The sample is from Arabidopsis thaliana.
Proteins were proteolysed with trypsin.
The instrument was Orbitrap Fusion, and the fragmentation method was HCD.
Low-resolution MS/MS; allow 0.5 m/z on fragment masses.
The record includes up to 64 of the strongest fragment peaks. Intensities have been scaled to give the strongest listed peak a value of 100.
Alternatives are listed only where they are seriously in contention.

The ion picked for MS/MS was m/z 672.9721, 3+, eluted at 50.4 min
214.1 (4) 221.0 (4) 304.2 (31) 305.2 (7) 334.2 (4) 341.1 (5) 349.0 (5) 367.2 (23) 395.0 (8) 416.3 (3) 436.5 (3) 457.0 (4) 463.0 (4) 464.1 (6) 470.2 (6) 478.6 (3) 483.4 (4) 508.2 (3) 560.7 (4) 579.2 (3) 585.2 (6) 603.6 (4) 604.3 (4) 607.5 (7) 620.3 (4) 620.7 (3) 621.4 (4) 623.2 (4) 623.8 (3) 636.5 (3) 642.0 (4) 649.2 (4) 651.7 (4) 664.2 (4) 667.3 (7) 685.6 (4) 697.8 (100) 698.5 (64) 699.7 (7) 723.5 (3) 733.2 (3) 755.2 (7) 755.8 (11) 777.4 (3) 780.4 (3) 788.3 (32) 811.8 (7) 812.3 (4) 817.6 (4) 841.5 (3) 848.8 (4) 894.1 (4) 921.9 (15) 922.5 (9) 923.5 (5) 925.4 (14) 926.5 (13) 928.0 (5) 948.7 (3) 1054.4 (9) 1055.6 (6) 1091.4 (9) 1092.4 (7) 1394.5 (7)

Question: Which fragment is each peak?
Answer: 214.1: b3-H2O, 304.2: y2, 367.2: a4, 395.0: b4, 508.2: b5, 620.7: y10++, 623.2: b6, 649.2: y11++, 697.8: y12++, 755.8: y13++, 777.4: b8, 788.3: y7, 811.8: y14++, 921.9: y16++ or b17++, 925.4: y8, 1054.4: y9, 1394.5: y12

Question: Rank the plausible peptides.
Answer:
  SSGYIDPGWEHGIAQDER (very high, 99%)